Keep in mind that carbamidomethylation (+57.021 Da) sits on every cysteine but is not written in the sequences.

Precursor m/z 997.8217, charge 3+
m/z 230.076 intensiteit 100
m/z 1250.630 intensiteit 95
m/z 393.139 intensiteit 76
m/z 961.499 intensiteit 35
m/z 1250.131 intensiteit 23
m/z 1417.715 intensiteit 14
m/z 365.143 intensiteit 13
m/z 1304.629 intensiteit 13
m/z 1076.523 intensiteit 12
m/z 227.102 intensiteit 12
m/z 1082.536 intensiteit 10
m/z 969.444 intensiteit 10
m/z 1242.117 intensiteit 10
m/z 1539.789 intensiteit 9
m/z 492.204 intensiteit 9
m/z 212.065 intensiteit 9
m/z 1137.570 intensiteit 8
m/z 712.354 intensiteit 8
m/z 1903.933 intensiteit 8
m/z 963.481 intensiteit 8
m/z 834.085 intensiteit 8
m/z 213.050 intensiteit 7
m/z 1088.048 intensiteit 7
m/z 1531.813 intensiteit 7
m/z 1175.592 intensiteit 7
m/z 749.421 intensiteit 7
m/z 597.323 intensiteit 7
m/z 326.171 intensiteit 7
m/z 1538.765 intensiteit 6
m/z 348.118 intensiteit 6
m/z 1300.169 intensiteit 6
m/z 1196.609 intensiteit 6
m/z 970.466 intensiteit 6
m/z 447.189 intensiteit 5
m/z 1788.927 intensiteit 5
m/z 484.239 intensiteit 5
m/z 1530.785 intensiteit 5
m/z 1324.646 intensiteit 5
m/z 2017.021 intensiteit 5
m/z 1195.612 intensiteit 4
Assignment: DNYVPEVSALDQ(+0.98)EIIEVDPDTKEMLK
Assignment confidence: 50%
Could also be: DNYVPEVSALDQEIIEVDPDTKEMLK with an M+1 precursor - 35%
The 1 Da shift has two readings: isotope or deamidation.
Measured neutral mass: 2990.443 Da
Assigned peaks for the first candidate:
m/z 230.076: b2
m/z 1250.630: y22(2+)
m/z 393.139: b3
m/z 961.499: y8
m/z 1417.715: y12
m/z 365.143: a3
m/z 1304.629: y11
m/z 1076.523: y9
m/z 227.102: int. PE
m/z 1242.117: y22-NH3(2+)
m/z 492.204: b4
m/z 212.065: b2-H2O
m/z 1137.570: y20(2+)
m/z 1903.933: y16
m/z 213.050: b2-NH3
m/z 1088.048: y19(2+)
m/z 1175.592: y10
m/z 749.421: y6
m/z 597.323: int. PEVSAL
m/z 326.171: int. VPE
m/z 1300.169: y23(2+)
m/z 1788.927: y15
m/z 484.239: int. PEVSA
m/z 1530.785: y13
m/z 2017.021: y17

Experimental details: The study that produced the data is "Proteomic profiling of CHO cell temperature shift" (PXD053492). This one is from Cricetulus griseus. Conditions of this sample: strain: CHO-K1 (monoclonal antibody producing); material: cells; medium: SFM-II; treatment: temperature shift to 31 °C. The digestion used trypsin. Tandem mass spectra were obtained on Orbitrap Eclipse by means of HCD fragmentation.